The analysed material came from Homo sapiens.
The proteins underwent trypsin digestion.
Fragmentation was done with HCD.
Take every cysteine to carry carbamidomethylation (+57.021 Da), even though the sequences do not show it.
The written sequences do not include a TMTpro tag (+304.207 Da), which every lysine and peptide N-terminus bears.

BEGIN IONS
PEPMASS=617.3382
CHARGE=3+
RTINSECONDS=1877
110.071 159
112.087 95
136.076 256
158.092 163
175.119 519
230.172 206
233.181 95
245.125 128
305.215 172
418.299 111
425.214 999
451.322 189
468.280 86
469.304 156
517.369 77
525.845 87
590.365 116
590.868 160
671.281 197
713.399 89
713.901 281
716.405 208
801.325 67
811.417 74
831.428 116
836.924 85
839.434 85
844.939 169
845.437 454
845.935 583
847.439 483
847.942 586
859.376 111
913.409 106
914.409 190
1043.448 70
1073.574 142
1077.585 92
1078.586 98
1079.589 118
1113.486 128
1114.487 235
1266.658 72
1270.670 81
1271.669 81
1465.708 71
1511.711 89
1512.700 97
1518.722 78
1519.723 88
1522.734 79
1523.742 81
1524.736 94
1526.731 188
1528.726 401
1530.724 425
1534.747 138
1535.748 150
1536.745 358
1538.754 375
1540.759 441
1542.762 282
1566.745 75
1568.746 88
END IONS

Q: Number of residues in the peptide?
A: The peptide is 10 residues long.

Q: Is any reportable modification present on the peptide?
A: No.

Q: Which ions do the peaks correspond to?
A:
175.119	y1 +R
425.214	y3 +YS
671.281	y5 +MD
913.409	y7 +IE
1113.486	y9 +AE
469.304	b3^2 +KAE
525.845	b4^2 +I
590.365	b5^2 +E
713.399	b7^2 +MD
158.092	y1-NH3
245.125	y2-NH3
112.087	immonium R-NH3
136.076	immonium Y
305.215	cleaved tag
590.868	b5^2 13C

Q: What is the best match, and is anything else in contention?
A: KAEIEMDYSR, probability 0.99

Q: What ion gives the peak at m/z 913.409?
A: Peak at m/z 913.409, assigned y7: the last 7 residues (IEMDYSR), charge 1+.

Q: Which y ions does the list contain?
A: y1, y3, y5, y7 and y9.

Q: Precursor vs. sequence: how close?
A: Error +1.5 ppm vs. calculated m/z 617.3373.

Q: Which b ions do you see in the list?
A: b3, b4, b5 and b7.